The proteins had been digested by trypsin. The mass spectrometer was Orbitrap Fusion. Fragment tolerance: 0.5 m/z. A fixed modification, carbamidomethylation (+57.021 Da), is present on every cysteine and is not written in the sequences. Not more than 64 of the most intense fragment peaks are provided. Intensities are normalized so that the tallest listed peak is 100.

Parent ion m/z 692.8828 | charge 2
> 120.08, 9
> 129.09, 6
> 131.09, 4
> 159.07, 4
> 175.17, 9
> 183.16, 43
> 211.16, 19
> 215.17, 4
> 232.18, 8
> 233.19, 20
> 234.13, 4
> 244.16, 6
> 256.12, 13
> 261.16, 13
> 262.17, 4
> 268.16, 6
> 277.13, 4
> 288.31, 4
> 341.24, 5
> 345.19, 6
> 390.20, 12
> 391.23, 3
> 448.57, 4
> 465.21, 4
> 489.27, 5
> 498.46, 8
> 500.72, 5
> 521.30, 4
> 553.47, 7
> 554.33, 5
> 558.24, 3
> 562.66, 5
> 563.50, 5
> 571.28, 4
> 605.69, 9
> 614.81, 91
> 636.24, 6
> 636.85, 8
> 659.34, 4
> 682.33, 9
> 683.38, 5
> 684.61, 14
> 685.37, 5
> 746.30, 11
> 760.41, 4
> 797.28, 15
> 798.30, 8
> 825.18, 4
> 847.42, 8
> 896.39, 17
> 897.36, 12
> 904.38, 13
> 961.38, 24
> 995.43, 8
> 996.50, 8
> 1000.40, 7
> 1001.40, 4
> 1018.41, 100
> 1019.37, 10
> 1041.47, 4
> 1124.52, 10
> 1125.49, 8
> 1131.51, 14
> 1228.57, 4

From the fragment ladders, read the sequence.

The neutral mass is 1383.751 Da for the 2+ precursor at m/z 692.8828.

Take water plus a proton (19.018) as the start and read the y series from the C-terminus:
y1 175.17: +156.15 = R
y2 288.31: +113.14 = L/I
y4 553.47: +265.16 = a gap that may be H + K/Q (this step gives no order)
y5 682.33: +128.86 = E
y6 797.28: +114.95 = D
y7 896.39: +99.11 = V
y8 995.43: +99.04 = V
y9 1124.52: +129.09 = E
Subtract the last y ion from the whole peptide (MH+): 260.24 = a gap that may be E + M, or F + L/I, or L/I + M(+15.99), or P + Y (this step gives no order)

Here is the b series, read from the N-terminus and starting from a proton (1.007):
b2 261.16: +260.15 = a gap that may be E + M, or F + L/I, or L/I + M(+15.99), or P + Y (this step gives no order)
b3 390.20: +129.04 = E
b4 489.27: +99.07 = V

The steps fix (260.15 Da)EVVDE(265.16 Da)LR, where a mass stands for residues that they leave open. L stands for leucine or isoleucine, which have the same mass.

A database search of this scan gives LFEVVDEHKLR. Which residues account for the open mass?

Gap 260.15 -> LF (260.152)
Gap 265.16 -> HK (265.154)
Calculated mass 1383.751 Da; observed 1383.751 Da.

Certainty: 0.99
Annotated peaks: y1 at 175.17; y2 at 288.31; y4 at 553.47; y5 at 682.33; y6 at 797.28; y7 at 896.39; y8 at 995.43; y8(2+) at 498.46; y9 at 1124.52; y9(2+) at 562.66; y10(2+) at 636.24; b2 at 261.16; b3 at 390.20; b4 at 489.27; b10(2+) at 605.69; a2 at 233.19; precursor-NH3(2+) at 684.61; imm F at 120.08; b3 isotope at 391.23; y6 isotope at 798.30; y7 isotope at 897.36; y9 isotope at 1125.49